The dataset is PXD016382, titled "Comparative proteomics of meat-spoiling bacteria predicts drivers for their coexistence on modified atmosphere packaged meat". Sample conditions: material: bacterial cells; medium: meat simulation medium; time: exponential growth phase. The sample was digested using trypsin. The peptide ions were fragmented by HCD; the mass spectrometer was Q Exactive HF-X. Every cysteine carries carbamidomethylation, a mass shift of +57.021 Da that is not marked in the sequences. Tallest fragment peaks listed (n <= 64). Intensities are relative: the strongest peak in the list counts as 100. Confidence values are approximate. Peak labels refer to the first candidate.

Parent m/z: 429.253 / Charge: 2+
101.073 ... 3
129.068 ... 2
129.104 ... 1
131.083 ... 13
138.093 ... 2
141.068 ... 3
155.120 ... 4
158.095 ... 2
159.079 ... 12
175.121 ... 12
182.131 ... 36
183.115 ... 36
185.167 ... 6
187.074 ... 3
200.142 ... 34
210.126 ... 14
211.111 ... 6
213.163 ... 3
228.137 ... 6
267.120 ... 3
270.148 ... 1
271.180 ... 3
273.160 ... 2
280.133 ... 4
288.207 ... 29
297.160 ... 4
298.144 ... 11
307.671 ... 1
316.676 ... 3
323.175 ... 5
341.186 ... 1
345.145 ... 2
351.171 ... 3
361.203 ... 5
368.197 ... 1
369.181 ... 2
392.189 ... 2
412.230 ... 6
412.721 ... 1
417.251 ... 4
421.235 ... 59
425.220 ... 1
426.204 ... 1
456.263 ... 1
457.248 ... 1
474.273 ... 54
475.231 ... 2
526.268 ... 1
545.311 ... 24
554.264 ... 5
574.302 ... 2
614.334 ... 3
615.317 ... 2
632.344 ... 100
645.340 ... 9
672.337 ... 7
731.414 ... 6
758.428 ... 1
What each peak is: 175.12 -> y1 +R, 475.23 -> y4 +ENG, 574.30 -> y5 +V, 645.34 -> y6 +A, 323.18 -> y6++, 758.43 -> y7 +L, 213.16 -> b2 +VL, 158.10 -> y1-NH3, 185.17 -> a2
ID: VLAVENGR
Reliability: probable
Modified residues: none
Looks chimeric with: QVSAGELR (2+, m/z 430.24): 228.14 -> b2, 288.21 -> y2, 417.25 -> y3, 474.27 -> y4, 545.31 -> y5, 632.34 -> y6, 731.41 -> y7